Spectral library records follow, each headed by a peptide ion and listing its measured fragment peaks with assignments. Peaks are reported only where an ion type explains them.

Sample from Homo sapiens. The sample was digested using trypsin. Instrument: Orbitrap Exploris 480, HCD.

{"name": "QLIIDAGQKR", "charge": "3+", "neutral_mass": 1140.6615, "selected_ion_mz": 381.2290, "ms2": {"175.119": [100, "y1"],"224.141": [20, "b2-H2O"],"280.169": [73, "y5++"],"337.224": [28, "b3-H2O"],"337.682": [33, "y6++"],"394.226": [28, "y7++"],"488.294": [30, "y4"],"559.330": [36, "y5"],"674.358": [78, "y6"],"787.446": [22, "y7"]}}
Confidence: 99%